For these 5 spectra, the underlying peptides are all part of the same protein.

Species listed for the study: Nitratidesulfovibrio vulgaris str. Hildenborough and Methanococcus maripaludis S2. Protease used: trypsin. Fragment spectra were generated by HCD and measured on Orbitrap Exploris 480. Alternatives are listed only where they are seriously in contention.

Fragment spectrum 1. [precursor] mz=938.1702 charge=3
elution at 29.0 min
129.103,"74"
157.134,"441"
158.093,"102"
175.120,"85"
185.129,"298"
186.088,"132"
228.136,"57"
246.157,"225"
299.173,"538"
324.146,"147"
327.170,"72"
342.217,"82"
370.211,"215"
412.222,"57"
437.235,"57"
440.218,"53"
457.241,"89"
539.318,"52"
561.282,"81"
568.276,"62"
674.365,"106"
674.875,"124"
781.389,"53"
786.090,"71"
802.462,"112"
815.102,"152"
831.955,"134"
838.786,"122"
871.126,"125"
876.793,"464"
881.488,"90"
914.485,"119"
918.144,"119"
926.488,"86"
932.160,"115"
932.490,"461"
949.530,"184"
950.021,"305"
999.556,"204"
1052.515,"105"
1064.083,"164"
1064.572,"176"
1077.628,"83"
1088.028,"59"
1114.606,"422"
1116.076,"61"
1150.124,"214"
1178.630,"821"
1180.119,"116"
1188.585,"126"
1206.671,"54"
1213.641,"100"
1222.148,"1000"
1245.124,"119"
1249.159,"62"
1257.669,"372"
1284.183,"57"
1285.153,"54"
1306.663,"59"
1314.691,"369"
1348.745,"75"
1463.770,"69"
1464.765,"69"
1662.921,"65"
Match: ALNASGATEVHVAKDAAEKFKLWEAR (high)
Fragment annotation:
* 175.120 = y1
* 246.157 = y2
* 561.282 = y4
* 674.365 = y5
* 802.462 = y6
* 949.530 = y7
* 1077.628 = y8
* 539.318 = y8^2+
* 1206.671 = y9
* 1348.745 = y11
* 674.875 = y11^2+
* 1463.770 = y12
* 1662.921 = y14
* 831.955 = y14^2+
* 881.488 = y15^2+
* 950.021 = y16^2+
* 999.556 = y17^2+
* 1064.083 = y18^2+
* 1114.606 = y19^2+
* 1150.124 = y20^2+
* 1178.630 = y21^2+
* 1222.148 = y22^2+
* 1257.669 = y23^2+
* 838.786 = y23^3+
* 1314.691 = y24^2+
* 876.793 = y24^3+
* 914.485 = y25^3+
* 185.129 = b2
* 299.173 = b3
* 370.211 = b4
* 457.241 = b5
* 1464.765 = b15
* 932.490 = b19^2+
* 1284.183 = b24^2+
* 158.093 = y1-17
* 1213.641 = y22-17^2+
* 1249.159 = y23-17^2+
* 440.218 = b5-17
* 568.276 = b7-17
* 157.134 = a2
* 342.217 = a4
* 932.160 = precursor-18^3+
* 186.088 = int(NA)
* 228.136 = int(LN)

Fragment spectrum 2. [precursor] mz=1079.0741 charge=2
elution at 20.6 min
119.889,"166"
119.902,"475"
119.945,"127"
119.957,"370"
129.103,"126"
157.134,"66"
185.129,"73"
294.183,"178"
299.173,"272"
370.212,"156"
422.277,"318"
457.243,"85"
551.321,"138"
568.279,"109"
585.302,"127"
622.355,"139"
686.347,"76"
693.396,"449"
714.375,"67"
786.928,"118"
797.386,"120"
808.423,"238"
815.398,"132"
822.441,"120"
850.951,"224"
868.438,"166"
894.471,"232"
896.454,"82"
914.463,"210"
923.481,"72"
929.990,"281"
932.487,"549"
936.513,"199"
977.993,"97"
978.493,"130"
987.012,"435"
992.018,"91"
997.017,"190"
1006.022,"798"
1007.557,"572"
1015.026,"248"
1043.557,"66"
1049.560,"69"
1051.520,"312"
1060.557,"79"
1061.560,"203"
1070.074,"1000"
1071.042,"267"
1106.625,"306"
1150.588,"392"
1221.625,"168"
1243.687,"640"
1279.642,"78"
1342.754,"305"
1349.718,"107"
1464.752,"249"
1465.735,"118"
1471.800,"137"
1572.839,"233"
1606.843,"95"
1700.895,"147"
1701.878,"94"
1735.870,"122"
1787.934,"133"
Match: ALNASGATEVHVAKDAAEKFK (high)
Fragment annotation:
* 294.183 = y2
* 422.277 = y3
* 551.321 = y4
* 622.355 = y5
* 693.396 = y6
* 808.423 = y7
* 936.513 = y8
* 1007.557 = y9
* 1106.625 = y10
* 1243.687 = y11
* 1342.754 = y12
* 1471.800 = y13
* 1572.839 = y14
* 786.928 = y14^2+
* 822.441 = y15^2+
* 1700.895 = y16
* 850.951 = y16^2+
* 1787.934 = y17
* 894.471 = y17^2+
* 929.990 = y18^2+
* 987.012 = y19^2+
* 1043.557 = y20^2+
* 185.129 = b2
* 299.173 = b3
* 370.212 = b4
* 457.243 = b5
* 585.302 = b7
* 686.347 = b8
* 815.398 = b9
* 914.463 = b10
* 1051.520 = b11
* 1150.588 = b12
* 1221.625 = b13
* 1349.718 = b14
* 1464.752 = b15
* 1735.870 = b18
* 868.438 = b18^2+
* 932.487 = b19^2+
* 1006.022 = b20^2+
* 129.103 = y1-18
* 978.493 = y19-17^2+
* 568.279 = b7-17
* 797.386 = b9-18
* 896.454 = b10-18
* 923.481 = b19-18^2+
* 997.017 = b20-18^2+
* 157.134 = a2
* 1070.074 = precursor-18^2+

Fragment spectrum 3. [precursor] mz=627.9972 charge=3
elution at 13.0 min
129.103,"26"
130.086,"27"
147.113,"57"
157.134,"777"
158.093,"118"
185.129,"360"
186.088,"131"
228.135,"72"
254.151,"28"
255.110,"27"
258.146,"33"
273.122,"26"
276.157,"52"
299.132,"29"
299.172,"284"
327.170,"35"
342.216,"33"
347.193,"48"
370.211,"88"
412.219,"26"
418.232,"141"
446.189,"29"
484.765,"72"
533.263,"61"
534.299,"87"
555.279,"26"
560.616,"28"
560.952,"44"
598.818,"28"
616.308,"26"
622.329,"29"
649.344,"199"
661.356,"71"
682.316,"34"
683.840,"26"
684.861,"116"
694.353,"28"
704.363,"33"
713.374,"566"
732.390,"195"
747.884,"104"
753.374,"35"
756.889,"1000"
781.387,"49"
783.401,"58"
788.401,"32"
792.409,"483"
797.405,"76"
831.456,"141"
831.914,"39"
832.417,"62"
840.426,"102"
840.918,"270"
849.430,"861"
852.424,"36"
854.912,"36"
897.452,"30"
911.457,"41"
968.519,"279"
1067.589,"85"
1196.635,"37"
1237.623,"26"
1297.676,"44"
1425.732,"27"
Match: ALNASGATEVHVAKDAAEK (high)
Fragment annotation:
* 147.113 = y1
* 276.157 = y2
* 347.193 = y3
* 418.232 = y4
* 533.263 = y5
* 661.356 = y6
* 732.390 = y7
* 831.456 = y8
* 968.519 = y9
* 484.765 = y9^2+
* 1067.589 = y10
* 534.299 = y10^2+
* 1196.635 = y11
* 598.818 = y11^2+
* 1297.676 = y12
* 649.344 = y12^2+
* 684.861 = y13^2+
* 1425.732 = y14
* 713.374 = y14^2+
* 756.889 = y15^2+
* 792.409 = y16^2+
* 849.430 = y17^2+
* 185.129 = b2
* 299.172 = b3
* 370.211 = b4
* 129.103 = y1-18
* 130.086 = y1-17
* 258.146 = y2-18
* 704.363 = y14-18^2+
* 747.884 = y15-18^2+
* 783.401 = y16-18^2+
* 840.426 = y17-18^2+
* 840.918 = y17-17^2+
* 897.452 = y18-17^2+
* 157.134 = a2
* 342.216 = a4
* 622.329 = precursor-17^3+
* 158.093 = int(NA-28)
* 186.088 = int(NA)
* 228.135 = int(LN)
* 255.110 = int(NAS-18)
* 273.122 = int(NAS)

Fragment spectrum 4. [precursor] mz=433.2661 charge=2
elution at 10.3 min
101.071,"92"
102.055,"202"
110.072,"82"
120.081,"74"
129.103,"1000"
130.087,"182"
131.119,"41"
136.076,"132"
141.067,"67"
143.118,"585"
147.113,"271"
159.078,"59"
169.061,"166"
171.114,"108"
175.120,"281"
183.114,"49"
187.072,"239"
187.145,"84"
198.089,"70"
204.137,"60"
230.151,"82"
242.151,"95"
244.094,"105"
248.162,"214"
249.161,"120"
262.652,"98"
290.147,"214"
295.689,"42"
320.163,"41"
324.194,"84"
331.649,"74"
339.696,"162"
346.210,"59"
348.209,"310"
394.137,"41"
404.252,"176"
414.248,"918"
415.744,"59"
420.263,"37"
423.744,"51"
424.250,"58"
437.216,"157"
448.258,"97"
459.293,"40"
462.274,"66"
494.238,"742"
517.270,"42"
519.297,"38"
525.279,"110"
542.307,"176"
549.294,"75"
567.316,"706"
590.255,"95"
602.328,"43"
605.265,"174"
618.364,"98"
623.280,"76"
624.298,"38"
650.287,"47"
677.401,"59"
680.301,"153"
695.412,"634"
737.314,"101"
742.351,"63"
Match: GLKYGVTK (high)
Fragment annotation:
* 147.113 = y1
* 248.162 = y2
* 404.252 = y4
* 567.316 = y5
* 695.412 = y6
* 348.209 = y6^2+
* 171.114 = b2
* 462.274 = b4
* 519.297 = b5
* 618.364 = b6
* 129.103 = y1-18
* 130.087 = y1-17
* 230.151 = y2-18
* 677.401 = y6-18
* 339.696 = y6-17^2+
* 143.118 = a2
* 320.163 = int(YGV)
* 448.258 = int(KYGV)
* 136.076 = immonium Y
Probable co-eluting peptide: EGGEGFDR [z=2] - y1 175.120, b2 187.072, b3 244.094, y2 290.147, y3 437.216, y4 494.238, y5 623.280, y6 680.301

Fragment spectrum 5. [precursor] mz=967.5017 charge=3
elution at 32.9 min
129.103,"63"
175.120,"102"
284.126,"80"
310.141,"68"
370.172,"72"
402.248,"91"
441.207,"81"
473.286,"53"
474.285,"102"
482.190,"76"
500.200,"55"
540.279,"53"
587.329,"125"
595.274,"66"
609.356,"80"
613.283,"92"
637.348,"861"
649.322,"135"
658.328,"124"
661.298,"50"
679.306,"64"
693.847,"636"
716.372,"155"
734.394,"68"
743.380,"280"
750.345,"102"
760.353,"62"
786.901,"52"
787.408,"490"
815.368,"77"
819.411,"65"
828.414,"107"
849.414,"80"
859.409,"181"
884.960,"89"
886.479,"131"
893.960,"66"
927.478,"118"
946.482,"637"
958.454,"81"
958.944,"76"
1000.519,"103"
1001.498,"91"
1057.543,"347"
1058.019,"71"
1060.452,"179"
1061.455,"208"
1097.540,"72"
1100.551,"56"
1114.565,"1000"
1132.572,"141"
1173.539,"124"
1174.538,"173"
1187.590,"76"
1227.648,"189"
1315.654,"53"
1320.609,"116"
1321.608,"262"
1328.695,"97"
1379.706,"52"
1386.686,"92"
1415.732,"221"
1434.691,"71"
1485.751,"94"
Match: RGLFYPPDPGSQAVSTLGGNVAENAGGLR (high)
Fragment annotation:
* 175.120 = y1
* 402.248 = y4
* 473.286 = y5
* 587.329 = y6
* 716.372 = y7
* 787.408 = y8
* 886.479 = y9
* 1000.519 = y10
* 1057.543 = y11
* 1114.565 = y12
* 1227.648 = y13
* 1328.695 = y14
* 1415.732 = y15
* 1132.572 = y24^2+
* 474.285 = b4
* 637.348 = b5
* 734.394 = b6
* 946.482 = b8
* 1100.551 = b10
* 1187.590 = b11
* 1315.654 = b12
* 658.328 = b12^2+
* 1386.686 = b13
* 693.847 = b13^2+
* 1485.751 = b14
* 743.380 = b14^2+
* 786.901 = b15^2+
* 893.960 = b17^2+
* 1097.540 = y12-17
* 649.322 = b12-18^2+
* 828.414 = b16-18^2+
* 884.960 = b17-18^2+
* 609.356 = a5
* 310.141 = int(PPD)
* 370.172 = int(PGSQ)
* 540.279 = int(PGSQAV)

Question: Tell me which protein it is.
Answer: Glycolate oxidase, subunit GlcD (glcD, Q726S9, Nitratidesulfovibrio vulgaris).

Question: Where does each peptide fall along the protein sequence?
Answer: RGLFYPPDPGSQAVSTLGGNVAENAGGLR (126-154), GLKYGVTK (155-162), ALNASGATEVHVAKDAAEK (299-317), ALNASGATEVHVAKDAAEKFK (299-319), ALNASGATEVHVAKDAAEKFKLWEAR (299-324).

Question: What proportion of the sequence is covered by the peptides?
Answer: 14% (63 of 461 residues).